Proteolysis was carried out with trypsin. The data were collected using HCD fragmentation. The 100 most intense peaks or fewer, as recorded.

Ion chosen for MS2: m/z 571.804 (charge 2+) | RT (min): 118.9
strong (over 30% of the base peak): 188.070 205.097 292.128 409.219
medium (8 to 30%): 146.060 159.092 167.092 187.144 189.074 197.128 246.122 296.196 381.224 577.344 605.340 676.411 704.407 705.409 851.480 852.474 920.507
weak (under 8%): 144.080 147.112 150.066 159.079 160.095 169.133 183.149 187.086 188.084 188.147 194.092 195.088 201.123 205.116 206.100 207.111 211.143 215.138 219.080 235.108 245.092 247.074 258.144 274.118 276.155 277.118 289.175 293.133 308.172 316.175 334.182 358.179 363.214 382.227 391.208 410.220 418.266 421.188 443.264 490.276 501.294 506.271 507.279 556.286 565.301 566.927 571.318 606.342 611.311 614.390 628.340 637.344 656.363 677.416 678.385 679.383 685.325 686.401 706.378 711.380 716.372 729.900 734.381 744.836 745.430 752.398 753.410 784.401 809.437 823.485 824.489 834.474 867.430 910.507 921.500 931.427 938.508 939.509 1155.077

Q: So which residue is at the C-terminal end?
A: That is tryptophan (W).

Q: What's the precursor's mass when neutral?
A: The expression (m/z − 1.00728) × 2 evaluates to 1141.593 Da.

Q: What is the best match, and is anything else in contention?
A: TLGHPVVFSW 99%

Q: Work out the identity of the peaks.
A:
m/z 205.097: y1 +W
m/z 292.128: y2 +S
m/z 734.381: y6
m/z 215.138: b2 +TL
m/z 409.219: b4 +GH
m/z 506.271: b5 +P
m/z 605.340: b6 +V
m/z 704.407: b7 +V
m/z 851.480: b8 +F
m/z 938.508: b9 +S
m/z 187.086: y1-H2O
m/z 274.118: y2-H2O
m/z 421.188: y3-H2O
m/z 716.372: y6-H2O
m/z 197.128: b2-H2O
m/z 391.208: b4-H2O
m/z 686.401: b7-H2O
m/z 187.144: a2
m/z 381.224: a4
m/z 577.344: a6
m/z 676.411: a7
m/z 823.485: a8
m/z 910.507: a9
m/z 167.092: internal GH-CO
m/z 195.088: internal GH
m/z 207.111: internal FS-CO
m/z 235.108: internal FS
m/z 296.196: internal PVV
m/z 308.172: internal LGH
m/z 443.264: internal PVVF
m/z 159.092: imm(W)
m/z 160.095: imm(W) M+1
m/z 188.147: a2 M+1
m/z 206.100: y1 M+1
m/z 293.133: y2 M+1
m/z 382.227: a4 M+1
m/z 410.220: b4 M+1
m/z 507.279: b5 M+1
m/z 606.342: b6 M+1
m/z 677.416: a7 M+1
m/z 705.409: b7 M+1
m/z 824.489: a8 M+1
m/z 939.509: b9 M+1

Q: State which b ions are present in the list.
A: b2, b4, b5, b6, b7, b8 and b9.

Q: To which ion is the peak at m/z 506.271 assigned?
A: m/z 506.271 is identified as b5, representing the first 5 residues (TLGHP), charge 1+.

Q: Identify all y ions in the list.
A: y1, y2 and y6.